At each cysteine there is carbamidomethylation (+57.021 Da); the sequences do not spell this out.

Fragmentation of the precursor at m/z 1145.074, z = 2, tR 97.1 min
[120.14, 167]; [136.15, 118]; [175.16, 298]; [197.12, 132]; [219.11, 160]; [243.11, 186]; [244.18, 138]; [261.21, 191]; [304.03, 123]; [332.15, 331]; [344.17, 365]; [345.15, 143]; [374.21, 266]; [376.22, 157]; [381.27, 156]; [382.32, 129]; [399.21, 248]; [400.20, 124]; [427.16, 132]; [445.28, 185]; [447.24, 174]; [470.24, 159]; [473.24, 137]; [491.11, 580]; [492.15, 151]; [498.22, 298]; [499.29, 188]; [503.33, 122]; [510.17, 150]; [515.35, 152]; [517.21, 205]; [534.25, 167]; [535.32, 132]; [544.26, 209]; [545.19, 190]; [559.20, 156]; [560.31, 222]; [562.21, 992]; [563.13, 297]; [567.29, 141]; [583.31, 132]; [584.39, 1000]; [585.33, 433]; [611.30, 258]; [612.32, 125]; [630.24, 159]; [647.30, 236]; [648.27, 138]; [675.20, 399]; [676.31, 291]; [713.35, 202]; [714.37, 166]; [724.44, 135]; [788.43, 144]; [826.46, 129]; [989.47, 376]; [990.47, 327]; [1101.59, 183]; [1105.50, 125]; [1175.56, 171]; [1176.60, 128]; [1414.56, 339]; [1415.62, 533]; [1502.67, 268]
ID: DDLM[+15.9949]ALLSPAAADYLEPIAQR (0.65); DDLM[+15.9949]ALLSPAAADYLEPLAQR (0.30)
I/L variants: identical fragment masses.
Observed mass: 2288.133 Da
Assigned peaks, assuming the first: y5 584.39, b5 562.21, b4 491.11, y5 M+1 585.33, b6 675.20, y8 989.47, b3 344.17, y13 1414.56, y1 175.16, b5 M+1 563.13, y3 374.21, a6 647.30, b5-18 544.26, y6 713.35, y10 1175.56, a5 534.25, y4-17 470.24, b4 M+1 492.15, b7 788.43, y5-17 567.29, b4-18 473.24, y7 826.46, y10 M+1 1176.60, Imm-Y 136.15

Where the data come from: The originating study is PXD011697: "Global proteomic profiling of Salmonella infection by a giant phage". Recorded for this sample: organism: Salmonella enterica serovar Typhimurium; material: cells; medium: M9CA medium with glucose. The protease used was trypsin. Instrument for these spectra: Orbitrap Fusion Lumos. Low-resolution MS/MS; allow 0.5 m/z on fragment masses.